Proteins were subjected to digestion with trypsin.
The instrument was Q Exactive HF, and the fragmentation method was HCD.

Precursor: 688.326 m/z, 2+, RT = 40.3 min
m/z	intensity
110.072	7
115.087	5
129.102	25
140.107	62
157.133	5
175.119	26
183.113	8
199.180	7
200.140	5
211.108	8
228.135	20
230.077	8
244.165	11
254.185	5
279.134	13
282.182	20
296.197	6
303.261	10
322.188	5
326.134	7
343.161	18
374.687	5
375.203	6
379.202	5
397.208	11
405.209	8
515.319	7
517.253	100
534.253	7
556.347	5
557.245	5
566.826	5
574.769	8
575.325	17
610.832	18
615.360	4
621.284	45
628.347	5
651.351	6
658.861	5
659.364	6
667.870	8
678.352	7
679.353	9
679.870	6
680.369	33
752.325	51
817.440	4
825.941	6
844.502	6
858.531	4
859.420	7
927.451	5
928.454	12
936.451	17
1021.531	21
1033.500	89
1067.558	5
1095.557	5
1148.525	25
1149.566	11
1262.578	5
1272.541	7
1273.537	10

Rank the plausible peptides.
LNDPK[Propionyl]MSETER
Estimated confidence: high

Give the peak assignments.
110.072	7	none
115.087	5	none
129.102	25	none
140.107	62	none
157.133	5	none
175.119	26	y1+
183.113	8	none
199.180	7	none
200.140	5	a2+
211.108	8	b2-NH3+
228.135	20	b2+
230.077	8	int(ND)
244.165	11	none
254.185	5	int(PK[Propionyl]-CO)
279.134	13	none
282.182	20	int(PK[Propionyl])
296.197	6	none
303.261	10	none
322.188	5	none
326.134	7	b3-NH3+
343.161	18	b3+
374.687	5	none
375.203	6	none
379.202	5	none
397.208	11	int(DPK[Propionyl])
405.209	8	y3+
515.319	7	none
517.253	100	y8++
534.253	7	y4+
556.347	5	none
557.245	5	none
566.826	5	none
574.769	8	y9++
575.325	17	none
610.832	18	none
615.360	4	none
621.284	45	y5+
628.347	5	none
651.351	6	none
658.861	5	none
659.364	6	none
667.870	8	none
678.352	7	none
679.353	9	none
679.870	6	none
680.369	33	none
752.325	51	y6+
817.440	4	none
825.941	6	none
844.502	6	none
858.531	4	none
859.420	7	none
927.451	5	none
928.454	12	none
936.451	17	y7+
1021.531	21	none
1033.500	89	y8+
1067.558	5	none
1095.557	5	none
1148.525	25	y9+
1149.566	11	none
1262.578	5	y10+
1272.541	7	none
1273.537	10	none

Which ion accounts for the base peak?
m/z 517.253: y8++, the last 8 residues (PKMSETER), charge 2+.

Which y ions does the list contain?
y1, y3, y4, y5, y6, y7, y8, y9 and y10.

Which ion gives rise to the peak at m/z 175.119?
The peak at m/z 175.119 is assigned to y1+, which represents the last residue (R), charge 1+.